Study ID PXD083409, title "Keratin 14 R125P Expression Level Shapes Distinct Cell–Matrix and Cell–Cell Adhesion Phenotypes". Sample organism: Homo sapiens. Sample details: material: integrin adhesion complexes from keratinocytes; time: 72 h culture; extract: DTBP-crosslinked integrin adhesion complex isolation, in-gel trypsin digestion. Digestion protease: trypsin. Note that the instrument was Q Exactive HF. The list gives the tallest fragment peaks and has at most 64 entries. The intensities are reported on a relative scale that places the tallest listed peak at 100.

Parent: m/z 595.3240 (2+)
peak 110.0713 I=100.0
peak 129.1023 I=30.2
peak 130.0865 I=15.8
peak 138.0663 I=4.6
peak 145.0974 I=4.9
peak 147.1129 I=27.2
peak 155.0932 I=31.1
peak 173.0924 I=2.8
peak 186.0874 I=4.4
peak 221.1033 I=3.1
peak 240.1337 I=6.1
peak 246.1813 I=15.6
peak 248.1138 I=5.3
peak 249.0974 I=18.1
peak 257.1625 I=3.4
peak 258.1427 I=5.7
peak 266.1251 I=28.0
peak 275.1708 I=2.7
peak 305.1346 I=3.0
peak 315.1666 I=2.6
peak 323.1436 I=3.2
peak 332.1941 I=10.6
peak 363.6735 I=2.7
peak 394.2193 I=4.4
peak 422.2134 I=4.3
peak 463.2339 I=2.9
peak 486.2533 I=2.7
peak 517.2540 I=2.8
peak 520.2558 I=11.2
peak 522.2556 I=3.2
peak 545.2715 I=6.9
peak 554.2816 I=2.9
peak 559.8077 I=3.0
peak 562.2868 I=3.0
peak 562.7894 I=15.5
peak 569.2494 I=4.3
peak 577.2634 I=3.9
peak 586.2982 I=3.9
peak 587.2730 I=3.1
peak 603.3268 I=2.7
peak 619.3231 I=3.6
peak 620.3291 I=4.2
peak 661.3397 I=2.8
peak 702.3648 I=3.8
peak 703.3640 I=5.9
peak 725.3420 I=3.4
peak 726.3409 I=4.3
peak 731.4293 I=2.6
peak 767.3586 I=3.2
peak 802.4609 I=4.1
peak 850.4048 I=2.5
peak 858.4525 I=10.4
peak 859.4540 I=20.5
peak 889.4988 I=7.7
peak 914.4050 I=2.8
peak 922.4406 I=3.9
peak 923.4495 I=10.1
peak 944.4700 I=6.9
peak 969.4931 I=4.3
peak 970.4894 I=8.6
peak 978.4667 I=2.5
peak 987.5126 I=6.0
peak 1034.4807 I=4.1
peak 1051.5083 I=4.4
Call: ATQSAKELDVK
Estimated confidence: 0.99
Also possible: none
Modified residues: none; Formula: C50H88N14O19; Theoretical neutral mass: 1188.6350 Da; Error: -1.3 ppm; Cleavages seen: 7 of 10; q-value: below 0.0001; From protein: Laminin subunit alpha-3 (LAMA3, Q16787); Location: 1926-1936; Organism: Homo sapiens; Neutral mass: 1188.633 Da
Matched peaks:
peak 110.0713 I=100.0 [n/a]
peak 129.1023 I=30.2 [y1-H2O]
peak 130.0865 I=15.8 [y1-NH3]
peak 138.0663 I=4.6 [n/a]
peak 145.0974 I=4.9 [a2]
peak 147.1129 I=27.2 [y1]
peak 155.0932 I=31.1 [n/a]
peak 173.0924 I=2.8 [b2]
peak 186.0874 I=4.4 [n/a]
peak 221.1033 I=3.1 [n/a]
peak 240.1337 I=6.1 [n/a]
peak 246.1813 I=15.6 [y2]
peak 248.1138 I=5.3 [n/a]
peak 249.0974 I=18.1 [n/a]
peak 257.1625 I=3.4 [n/a]
peak 258.1427 I=5.7 [n/a]
peak 266.1251 I=28.0 [n/a]
peak 275.1708 I=2.7 [n/a]
peak 305.1346 I=3.0 [n/a]
peak 315.1666 I=2.6 [n/a]
peak 323.1436 I=3.2 [n/a]
peak 332.1941 I=10.6 [n/a]
peak 363.6735 I=2.7 [n/a]
peak 394.2193 I=4.4 [n/a]
peak 422.2134 I=4.3 [n/a]
peak 463.2339 I=2.9 [n/a]
peak 486.2533 I=2.7 [n/a]
peak 517.2540 I=2.8 [n/a]
peak 520.2558 I=11.2 [n/a]
peak 522.2556 I=3.2 [n/a]
peak 545.2715 I=6.9 [n/a]
peak 554.2816 I=2.9 [n/a]
peak 559.8077 I=3.0 [y10++]
peak 562.2868 I=3.0 [n/a]
peak 562.7894 I=15.5 [n/a]
peak 569.2494 I=4.3 [n/a]
peak 577.2634 I=3.9 [n/a]
peak 586.2982 I=3.9 [n/a]
peak 587.2730 I=3.1 [n/a]
peak 603.3268 I=2.7 [n/a]
peak 619.3231 I=3.6 [n/a]
peak 620.3291 I=4.2 [n/a]
peak 661.3397 I=2.8 [n/a]
peak 702.3648 I=3.8 [n/a]
peak 703.3640 I=5.9 [n/a]
peak 725.3420 I=3.4 [n/a]
peak 726.3409 I=4.3 [n/a]
peak 731.4293 I=2.6 [y6]
peak 767.3586 I=3.2 [n/a]
peak 802.4609 I=4.1 [y7]
peak 850.4048 I=2.5 [n/a]
peak 858.4525 I=10.4 [n/a]
peak 859.4540 I=20.5 [n/a]
peak 889.4988 I=7.7 [y8]
peak 914.4050 I=2.8 [n/a]
peak 922.4406 I=3.9 [n/a]
peak 923.4495 I=10.1 [n/a]
peak 944.4700 I=6.9 [b9]
peak 969.4931 I=4.3 [n/a]
peak 970.4894 I=8.6 [n/a]
peak 978.4667 I=2.5 [n/a]
peak 987.5126 I=6.0 [n/a]
peak 1034.4807 I=4.1 [n/a]
peak 1051.5083 I=4.4 [n/a]